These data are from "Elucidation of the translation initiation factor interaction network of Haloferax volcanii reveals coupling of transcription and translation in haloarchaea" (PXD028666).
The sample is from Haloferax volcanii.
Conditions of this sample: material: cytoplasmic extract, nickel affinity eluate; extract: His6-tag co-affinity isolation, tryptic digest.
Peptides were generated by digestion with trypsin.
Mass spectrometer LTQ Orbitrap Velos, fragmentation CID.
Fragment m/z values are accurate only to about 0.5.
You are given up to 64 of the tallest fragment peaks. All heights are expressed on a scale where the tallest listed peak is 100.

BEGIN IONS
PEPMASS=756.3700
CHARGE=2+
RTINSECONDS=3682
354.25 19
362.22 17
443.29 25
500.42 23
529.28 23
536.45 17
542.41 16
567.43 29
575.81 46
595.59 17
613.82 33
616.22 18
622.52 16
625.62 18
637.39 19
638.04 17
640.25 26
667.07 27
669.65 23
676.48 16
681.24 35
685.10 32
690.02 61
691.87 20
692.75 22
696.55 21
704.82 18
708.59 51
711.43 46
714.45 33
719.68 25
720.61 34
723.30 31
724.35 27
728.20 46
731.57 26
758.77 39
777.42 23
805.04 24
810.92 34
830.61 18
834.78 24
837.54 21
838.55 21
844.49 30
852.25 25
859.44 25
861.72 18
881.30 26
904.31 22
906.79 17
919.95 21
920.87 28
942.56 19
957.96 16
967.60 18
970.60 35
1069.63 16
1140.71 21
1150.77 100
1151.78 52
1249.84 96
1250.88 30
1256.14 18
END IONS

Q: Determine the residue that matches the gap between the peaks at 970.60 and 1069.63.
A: Between the peaks lies a gap of 99.03, matching valine (V), for which the residue mass is 99.07.

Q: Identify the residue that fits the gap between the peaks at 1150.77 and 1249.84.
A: Observed 99.07, residue mass 99.07, matched to valine (V).

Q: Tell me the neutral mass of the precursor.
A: The neutral mass is 1510.725 Da, from (m/z − 1.00728) × 2.

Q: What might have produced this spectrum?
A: TGAAAAVATDHLAVED
Probability correct: 99%

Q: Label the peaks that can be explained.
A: {"b5-H2O": 354.25, "y3": 362.22, "b6": 443.29, "b7": 542.41, "b14²⁺": 625.62, "b15²⁺": 690.02, "b9-H2O": 696.55, "b9": 714.45, "y9": 970.60, "y10": 1069.63, "y11": 1140.71, "b13": 1150.77, "b13 M+1": 1151.78, "b14": 1249.84, "b14 M+1": 1250.88}

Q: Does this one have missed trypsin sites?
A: No, none.

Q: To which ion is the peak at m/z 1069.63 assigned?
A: The signal at m/z 1069.63 corresponds to y10, namely the last 10 residues (VATDHLAVED), charge 1+.